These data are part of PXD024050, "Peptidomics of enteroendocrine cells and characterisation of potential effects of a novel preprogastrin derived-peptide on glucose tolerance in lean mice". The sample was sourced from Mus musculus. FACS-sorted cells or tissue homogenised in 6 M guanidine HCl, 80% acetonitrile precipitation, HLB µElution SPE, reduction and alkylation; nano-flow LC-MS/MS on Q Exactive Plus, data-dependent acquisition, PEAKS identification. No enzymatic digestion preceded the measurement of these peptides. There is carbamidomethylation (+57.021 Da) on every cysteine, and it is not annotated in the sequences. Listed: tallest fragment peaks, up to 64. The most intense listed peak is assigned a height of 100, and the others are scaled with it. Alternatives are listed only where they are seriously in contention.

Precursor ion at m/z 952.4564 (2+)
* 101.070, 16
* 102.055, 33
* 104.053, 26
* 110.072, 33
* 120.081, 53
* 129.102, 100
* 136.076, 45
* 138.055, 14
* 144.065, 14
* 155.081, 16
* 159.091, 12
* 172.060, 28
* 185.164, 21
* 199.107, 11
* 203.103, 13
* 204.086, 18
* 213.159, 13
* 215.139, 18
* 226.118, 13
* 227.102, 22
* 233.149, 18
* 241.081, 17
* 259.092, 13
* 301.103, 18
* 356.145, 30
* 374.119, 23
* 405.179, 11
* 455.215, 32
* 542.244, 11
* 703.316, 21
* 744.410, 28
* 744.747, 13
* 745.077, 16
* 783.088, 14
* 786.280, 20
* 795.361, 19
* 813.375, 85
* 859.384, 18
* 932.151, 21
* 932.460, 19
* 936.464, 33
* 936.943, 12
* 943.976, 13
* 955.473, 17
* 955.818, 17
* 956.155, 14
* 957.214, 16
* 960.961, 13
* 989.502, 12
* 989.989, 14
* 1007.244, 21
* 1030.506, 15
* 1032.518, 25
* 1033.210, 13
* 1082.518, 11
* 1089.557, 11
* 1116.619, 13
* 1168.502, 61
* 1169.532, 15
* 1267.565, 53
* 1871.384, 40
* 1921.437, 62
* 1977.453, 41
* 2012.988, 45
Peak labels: {"233.149": "y2 +LT", "813.375": "b7", "1168.502": "b10 +PEE", "1267.565": "b11 +V", "102.055": "y1-H2O", "215.139": "y2-H2O", "795.361": "b7-H2O", "356.145": "int. PEE", "405.179": "int. VSSM", "455.215": "int. PEEV", "542.244": "int. PEEVS", "104.053": "immonium M", "120.081": "immonium F", "136.076": "immonium Y"}
Sequence: GETKSFYPEEVSSMVLT
Estimated confidence: 90%
Modified residues: none | Formula: C84H130N18O30S | Calculated mass: 1902.8921 Da | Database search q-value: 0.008 | Neutral mass: 1902.898 Da